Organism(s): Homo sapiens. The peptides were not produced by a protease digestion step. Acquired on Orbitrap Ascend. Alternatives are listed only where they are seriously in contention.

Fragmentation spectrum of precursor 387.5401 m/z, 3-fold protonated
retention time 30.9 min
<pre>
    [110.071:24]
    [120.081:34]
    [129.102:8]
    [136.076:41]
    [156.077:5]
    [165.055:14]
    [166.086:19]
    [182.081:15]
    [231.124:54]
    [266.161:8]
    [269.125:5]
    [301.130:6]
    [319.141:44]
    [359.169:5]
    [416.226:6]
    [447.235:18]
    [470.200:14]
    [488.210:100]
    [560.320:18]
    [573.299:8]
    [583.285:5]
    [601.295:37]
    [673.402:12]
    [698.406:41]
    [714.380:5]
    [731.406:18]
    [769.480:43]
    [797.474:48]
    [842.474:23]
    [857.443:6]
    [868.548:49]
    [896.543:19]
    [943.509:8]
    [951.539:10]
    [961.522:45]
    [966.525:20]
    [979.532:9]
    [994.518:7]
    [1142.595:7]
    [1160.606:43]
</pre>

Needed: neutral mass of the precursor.
Neutral mass: 1159.598 Da; formula: (m/z − 1.00728) × 3.

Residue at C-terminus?
Tyrosine [Y].

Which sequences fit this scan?
ERSDLIKHY
Assignment confidence: 99%

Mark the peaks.
imm(H) 110.071; imm(Y) 136.076; y1 182.081; int(KH) 266.161; b2-NH3 269.125; y2-H2O 301.130; y2 319.141; int(RSD) 359.169; y3 447.235; b4-H2O 470.200; b4 488.210; y4 560.320; a5 573.299; b5-H2O 583.285; b5 601.295; y5 673.402; b6 714.380; b7 842.474; a8 951.539; b8-H2O 961.522; b8 979.532; p 1160.606

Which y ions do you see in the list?
y1, y2, y3, y4 and y5.

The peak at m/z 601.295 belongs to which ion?
The ion at m/z 601.295 is b5, corresponding to the first 5 residues (ERSDL), charge 1+.

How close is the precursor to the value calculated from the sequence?
The calculated m/z comes out at 387.5401, for an error of -0.1 ppm.

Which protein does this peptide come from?
Zinc finger protein 436 (ZNF436, Q9C0F3), residues 289 to 297.